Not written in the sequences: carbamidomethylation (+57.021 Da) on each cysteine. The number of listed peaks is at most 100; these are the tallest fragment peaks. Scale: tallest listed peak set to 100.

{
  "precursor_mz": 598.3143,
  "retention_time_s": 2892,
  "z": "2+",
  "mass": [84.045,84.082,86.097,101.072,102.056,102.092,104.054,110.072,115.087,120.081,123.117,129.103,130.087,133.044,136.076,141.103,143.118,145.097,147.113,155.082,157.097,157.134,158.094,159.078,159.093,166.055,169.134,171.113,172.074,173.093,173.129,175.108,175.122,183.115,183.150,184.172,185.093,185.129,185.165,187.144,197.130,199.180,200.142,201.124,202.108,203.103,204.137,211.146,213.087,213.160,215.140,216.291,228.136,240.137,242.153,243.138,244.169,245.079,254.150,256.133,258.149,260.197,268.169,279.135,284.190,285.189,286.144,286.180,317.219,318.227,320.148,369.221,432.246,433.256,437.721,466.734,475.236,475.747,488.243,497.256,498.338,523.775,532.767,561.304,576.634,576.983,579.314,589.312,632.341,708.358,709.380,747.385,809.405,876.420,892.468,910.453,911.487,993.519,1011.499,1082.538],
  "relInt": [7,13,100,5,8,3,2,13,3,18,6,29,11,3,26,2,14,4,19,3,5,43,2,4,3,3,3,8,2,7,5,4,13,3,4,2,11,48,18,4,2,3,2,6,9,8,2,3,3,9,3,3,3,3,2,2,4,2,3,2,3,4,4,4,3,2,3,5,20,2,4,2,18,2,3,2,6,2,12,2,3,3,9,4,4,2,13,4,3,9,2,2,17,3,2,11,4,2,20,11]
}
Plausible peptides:
* IATTTEFN[Deamidated]GLK: 0.99
Modifications: deamidation on N8
Calculated monoisotopic mass: 1194.6132 Da
Intensity explained: 63%
Bond coverage: 10 of 10
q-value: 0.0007
Precursor neutral mass: 1194.614 Da
Peak identities:
m/z 86.097: immonium L/I
m/z 185.129: b2
m/z 157.134: a2
m/z 129.103: y1-H2O
m/z 1011.499: y9
m/z 317.219: y3
m/z 147.113: y1
m/z 432.246: y4
m/z 120.081: immonium F
m/z 809.405: y7
m/z 143.118: int. GL-CO
m/z 579.314: y5
m/z 84.082: immonium K-NH3
m/z 130.087: y1-NH3
m/z 185.093: int. TT-H2O
m/z 910.453: y8
m/z 1082.538: y10
m/z 708.358: y6
m/z 532.767: y10-H2O++
m/z 102.056: immonium E
m/z 171.113: int. GL
m/z 203.103: int. TT
m/z 84.045: immonium E-H2O
m/z 173.093: int. AT
m/z 286.180: b3
m/z 175.108: int. TT-CO
m/z 268.169: b3-H2O
m/z 145.097: int. AT-CO
m/z 589.312: precursor-H2O++
m/z 260.197: y2
m/z 155.082: int. AT-H2O

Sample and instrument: Proteolysis: trypsin. Spectra were recorded on Q Exactive HF-X using HCD fragmentation.